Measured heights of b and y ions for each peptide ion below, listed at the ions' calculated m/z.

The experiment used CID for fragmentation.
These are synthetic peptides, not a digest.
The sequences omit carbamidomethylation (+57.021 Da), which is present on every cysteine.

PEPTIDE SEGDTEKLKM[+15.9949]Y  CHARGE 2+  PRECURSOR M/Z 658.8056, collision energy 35
217.082, Intensität 98 [b2];
274.103, Intensität 40 [b3];
329.117, Intensität 344 [y2];
374.161, Intensität 6 [b7²⁺];
389.130, Intensität 121 [b4];
414.220, Intensität 3 [y6²⁺];
430.703, Intensität 2 [b8²⁺];
457.212, Intensität 215 [y3];
464.744, Intensität 52 [y7²⁺];
490.178, Intensität 65 [b5];
522.258, Intensität 71 [y8²⁺];
550.768, Intensität 999 [y9²⁺];
568.269, Intensität 555 [b10²⁺];
570.296, Intensität 139 [y4];
615.290, Intensität 48 [y10²⁺];
619.221, Intensität 137 [b6];
698.391, Intensität 161 [y5];
747.316, Intensität 95 [b7];
827.433, Intensität 85 [y6];
860.400, Intensität 443 [b8];
928.481, Intensität 189 [y7];
988.495, Intensität 626 [b9];
1043.508, Intensität 33 [y8];
1100.529, Intensität 149 [y9];
1135.530, Intensität 15 [b10];
1229.572, Intensität 1 [y10]

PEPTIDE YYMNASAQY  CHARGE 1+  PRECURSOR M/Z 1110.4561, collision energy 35
310.140, Intensität 6 [y2];
327.134, Intensität 36 [b2];
381.177, Intensität 10 [y3];
458.174, Intensität 40 [b3];
468.209, Intensität 20 [y4];
539.246, Intensität 78 [y5];
572.217, Intensität 46 [b4];
643.254, Intensität 248 [b5];
653.289, Intensität 160 [y6];
730.286, Intensität 131 [b6];
784.329, Intensität 673 [y7];
801.324, Intensität 351 [b7];
929.382, Intensität 999 [b8];
947.393, Intensität 83 [y8]

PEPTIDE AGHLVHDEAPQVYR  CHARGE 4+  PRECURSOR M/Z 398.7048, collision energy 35
129.066, Intensität 5 [b2];
169.595, Intensität 18 [y2²⁺];
175.119, Intensität 22 [y1];
219.129, Intensität 46 [y3²⁺];
244.126, Intensität 2 [b7³⁺];
266.125, Intensität 2 [b3];
283.158, Intensität 2 [y4²⁺];
287.140, Intensität 8 [b8³⁺];
308.172, Intensität 9 [b6²⁺];
310.819, Intensität 16 [b9³⁺];
331.685, Intensität 45 [y5²⁺];
338.182, Intensität 586 [y2];
343.170, Intensität 75 [b10³⁺];
365.685, Intensität 29 [b7²⁺];
367.203, Intensität 18 [y6²⁺];
372.181, Intensität 13 [y9³⁺];
379.209, Intensität 12 [b4];
385.856, Intensität 999 [b11³⁺];
405.204, Intensität 2 [y10³⁺];
418.879, Intensität 146 [b12³⁺];
430.206, Intensität 51 [b8²⁺];
437.251, Intensität 872 [y3];
465.725, Intensität 855 [b9²⁺];
473.233, Intensität 12 [b13³⁺];
478.277, Intensität 8 [b5];
488.585, Intensität 9 [y12³⁺];
489.238, Intensität 14 [y8²⁺];
507.592, Intensität 3 [y13³⁺];
514.251, Intensität 131 [b10²⁺];
557.767, Intensität 9 [y9²⁺];
565.309, Intensität 29 [y4];
578.281, Intensität 954 [b11²⁺];
607.302, Intensität 1 [y10²⁺];
615.336, Intensität 4 [b6];
627.815, Intensität 48 [b12²⁺];
662.362, Intensität 2 [y5];
730.363, Intensität 1 [b7];
732.373, Intensität 1 [y12²⁺];
733.399, Intensität 1 [y6];
859.406, Intensität 3 [b8];
862.442, Intensität 1 [y7];
930.443, Intensität 49 [b9];
1027.496, Intensität 1 [b10]

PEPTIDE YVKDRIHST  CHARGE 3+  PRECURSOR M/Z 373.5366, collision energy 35
120.066, Intensität 65 [y1];
196.121, Intensität 2 [b3²⁺];
207.098, Intensität 119 [y2];
229.124, Intensität 15 [y4²⁺];
253.634, Intensität 1 [b4²⁺];
263.139, Intensität 145 [b2];
307.174, Intensität 79 [y5²⁺];
344.156, Intensität 30 [y3];
364.688, Intensität 262 [y6²⁺];
391.234, Intensität 25 [b3];
428.735, Intensität 999 [y7²⁺];
456.756, Intensität 621 [b7²⁺];
457.241, Intensität 282 [y4];
478.270, Intensität 271 [y8²⁺];
500.272, Intensität 343 [b8²⁺];
506.261, Intensität 43 [b4];
613.342, Intensität 10 [y5];
728.369, Intensität 14 [y6];
775.446, Intensität 3 [b6]

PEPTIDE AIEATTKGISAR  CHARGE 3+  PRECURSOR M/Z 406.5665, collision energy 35
167.098, Intensität 2 [y3²⁺];
175.119, Intensität 1 [y1];
185.128, Intensität 114 [b2];
223.640, Intensität 1 [y4²⁺];
246.156, Intensität 3 [y2];
252.150, Intensität 3 [y5²⁺];
314.171, Intensität 15 [b3];
316.198, Intensität 4 [y6²⁺];
333.188, Intensität 46 [y3];
358.203, Intensität 37 [b7²⁺];
366.722, Intensität 12 [y7²⁺];
385.208, Intensität 12 [b4];
386.714, Intensität 13 [b8²⁺];
417.246, Intensität 44 [y8²⁺];
443.256, Intensität 9 [b9²⁺];
446.272, Intensität 3 [y4];
452.764, Intensität 139 [y9²⁺];
486.256, Intensität 5 [b5];
503.294, Intensität 36 [y5];
517.285, Intensität 999 [y10²⁺];
522.290, Intensität 1 [b11²⁺];
573.828, Intensität 22 [y11²⁺];
587.304, Intensität 2 [b6];
631.389, Intensität 1 [y6];
715.398, Intensität 2 [b7];
732.436, Intensität 1 [y7];
772.420, Intensität 11 [b8];
833.484, Intensität 1 [y8];
885.504, Intensität 1 [b9]

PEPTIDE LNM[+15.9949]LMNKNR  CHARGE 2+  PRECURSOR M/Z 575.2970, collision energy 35
175.119, Intensität 169 [y1];
228.134, Intensität 163 [b2];
266.154, Intensität 13 [y4²⁺];
289.162, Intensität 201 [y2];
375.170, Intensität 285 [b3];
388.216, Intensität 58 [y6²⁺];
417.257, Intensität 380 [y3];
461.733, Intensität 696 [y7²⁺];
488.241, Intensität 242 [b8²⁺];
488.254, Intensität 242 [b4];
518.755, Intensität 398 [y8²⁺];
531.300, Intensität 999 [y4];
619.294, Intensität 37 [b5];
662.340, Intensität 652 [y5];
733.337, Intensität 391 [b6];
775.424, Intensität 430 [y6];
861.432, Intensität 50 [b7];
922.460, Intensität 95 [y7];
975.475, Intensität 148 [b8];
1036.503, Intensität 10 [y8]

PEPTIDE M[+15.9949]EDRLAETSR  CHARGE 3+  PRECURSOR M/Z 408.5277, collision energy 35
175.119, Intensität 72 [y1];
182.103, Intensität 34 [y3²⁺];
246.624, Intensität 35 [y4²⁺];
262.151, Intensität 140 [y2];
274.610, Intensität 40 [b4²⁺];
277.085, Intensität 72 [b2];
282.143, Intensität 47 [y5²⁺];
331.152, Intensität 220 [b5²⁺];
338.685, Intensität 8 [y6²⁺];
363.199, Intensität 559 [y3];
366.671, Intensität 525 [b6²⁺];
392.112, Intensität 26 [b3];
416.735, Intensität 132 [y7²⁺];
431.192, Intensität 234 [b7²⁺];
474.249, Intensität 999 [y8²⁺];
481.716, Intensität 51 [b8²⁺];
492.241, Intensität 840 [y4];
525.232, Intensität 13 [b9²⁺];
538.770, Intensität 431 [y9²⁺];
548.213, Intensität 52 [b4];
563.278, Intensität 179 [y5];
661.297, Intensität 111 [b5];
676.362, Intensität 10 [y6];
732.334, Intensität 65 [b6];
861.377, Intensität 9 [b7]

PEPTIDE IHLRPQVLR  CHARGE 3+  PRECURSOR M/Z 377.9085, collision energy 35
126.079, Intensität 1 [b2²⁺];
175.119, Intensität 22 [y1];
182.621, Intensität 1 [b3²⁺];
194.139, Intensität 1 [y3²⁺];
251.150, Intensität 272 [b2];
260.671, Intensität 18 [b4²⁺];
288.203, Intensität 9 [y2];
306.695, Intensität 19 [y5²⁺];
309.198, Intensität 3 [b5²⁺];
364.234, Intensität 26 [b3];
373.227, Intensität 1 [b6²⁺];
384.746, Intensität 65 [y6²⁺];
387.271, Intensität 11 [y3];
441.288, Intensität 999 [y7²⁺];
479.303, Intensität 13 [b8²⁺];
509.817, Intensität 284 [y8²⁺];
515.330, Intensität 13 [y4];
520.335, Intensität 17 [b4];
612.383, Intensität 30 [y5];
617.388, Intensität 1 [b5];
844.515, Intensität 1 [b7]